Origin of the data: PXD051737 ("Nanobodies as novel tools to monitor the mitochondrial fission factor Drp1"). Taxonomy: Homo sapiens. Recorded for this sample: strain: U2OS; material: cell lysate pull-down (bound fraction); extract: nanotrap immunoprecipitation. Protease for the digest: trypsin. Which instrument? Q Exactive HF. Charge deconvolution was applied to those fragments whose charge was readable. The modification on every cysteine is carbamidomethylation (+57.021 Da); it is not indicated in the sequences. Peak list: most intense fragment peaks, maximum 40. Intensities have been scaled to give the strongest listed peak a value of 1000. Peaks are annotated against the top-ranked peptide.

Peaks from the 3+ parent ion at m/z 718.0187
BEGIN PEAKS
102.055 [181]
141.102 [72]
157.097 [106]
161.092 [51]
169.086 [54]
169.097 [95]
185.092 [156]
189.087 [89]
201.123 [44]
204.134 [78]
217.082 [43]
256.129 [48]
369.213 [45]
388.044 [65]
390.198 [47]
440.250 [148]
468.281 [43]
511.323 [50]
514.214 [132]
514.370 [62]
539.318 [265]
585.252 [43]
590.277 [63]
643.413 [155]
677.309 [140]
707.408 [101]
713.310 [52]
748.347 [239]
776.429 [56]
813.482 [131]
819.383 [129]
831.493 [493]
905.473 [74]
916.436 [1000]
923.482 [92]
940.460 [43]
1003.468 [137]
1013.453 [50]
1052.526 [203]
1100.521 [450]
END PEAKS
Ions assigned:
* 204.13 = y2 +GK
* 390.20 = y4 +AD
* 590.28 = y6 +AE
* 677.31 = y7 +S
* 748.35 = y8 +A
* 819.38 = y9 +A
* 916.44 = y10 +P
* 1003.47 = y11 +S
* 1100.52 = y12 +P
* 468.28 = b5
* 539.32 = b6 +A
* 707.41 = b8 +PA
* 923.48 = b10 +SQ[Deamidated]
* 1052.53 = b11 +E
* 776.43 = b9-H2O
* 905.47 = b10-H2O
* 511.32 = a6
* 141.10 = int. AP-CO
* 157.10 = int. PS-CO
* 169.10 = int. AP
* 185.09 = int. PS
* 189.09 = int. SQ[Deamidated]-CO
* 217.08 = int. SQ[Deamidated]
* 256.13 = int. PSA
* 369.21 = int. PSAL
* 440.25 = int. PSALA
* 514.21 = int. PASQ[Deamidated]E
* 102.06 = imm(E)
First choice: VPSALAPASQ[Deamidated]EPSPAASAEADGK
Confidence: confident, 98%
Not ruled out: none close
Mods: deamidation on Q10 | Chemical formula: C91H146N24O36 | Theoretical neutral mass: 2151.0332 Da | Error: +0.5 ppm | Share of listed intensity explained: 77% | Protein: Dynamin-1-like protein (DNM1L, O00429) | Species: Homo sapiens | Observed mass: 2151.034 Da | Order not shown by the fragments: V1-L5, P7-A8, S9-Q10, A18-E19, A20-D21, G22-K23